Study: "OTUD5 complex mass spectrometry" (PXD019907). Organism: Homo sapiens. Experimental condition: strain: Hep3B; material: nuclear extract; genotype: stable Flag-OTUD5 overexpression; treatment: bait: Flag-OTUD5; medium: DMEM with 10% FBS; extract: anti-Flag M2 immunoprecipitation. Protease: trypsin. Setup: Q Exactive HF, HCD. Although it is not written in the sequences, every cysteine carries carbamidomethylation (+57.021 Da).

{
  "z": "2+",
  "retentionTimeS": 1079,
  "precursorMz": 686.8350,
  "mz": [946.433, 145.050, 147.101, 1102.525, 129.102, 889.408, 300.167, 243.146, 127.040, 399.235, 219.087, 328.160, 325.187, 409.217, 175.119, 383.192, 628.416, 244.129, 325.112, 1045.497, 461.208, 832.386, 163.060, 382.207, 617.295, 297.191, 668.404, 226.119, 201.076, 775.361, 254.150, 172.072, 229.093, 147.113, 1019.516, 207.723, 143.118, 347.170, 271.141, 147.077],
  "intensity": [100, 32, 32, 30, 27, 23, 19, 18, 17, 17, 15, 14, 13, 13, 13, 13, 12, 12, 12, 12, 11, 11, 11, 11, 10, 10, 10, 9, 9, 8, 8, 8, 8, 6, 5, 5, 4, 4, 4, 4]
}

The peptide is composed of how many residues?
18 residues in total.

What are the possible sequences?
GGGVGVGGGGTGVGGGDR
Reliability: firm, 99%
Close rivals: none

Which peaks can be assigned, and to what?
b3: 172.07
y1: 175.12
GGGG internal: 229.09
a4: 243.15
b4: 271.14
a5: 300.17
b5: 328.16
y3: 347.17
b6-H2O: 409.22
y5: 461.21
y7: 617.30
y9: 775.36
y10: 832.39
y11: 889.41
y12: 946.43
y13: 1045.50
y14: 1102.53

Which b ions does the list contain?
b3, b4 and b5.

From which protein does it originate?
OTU domain-containing protein 5 (OTUD5, Q96G74), residues 33 to 50.

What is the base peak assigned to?
The signal at m/z 946.433 is annotated y12: the last 12 residues (GGGGTGVGGGDR), charge 1+.

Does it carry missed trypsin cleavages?
No, none.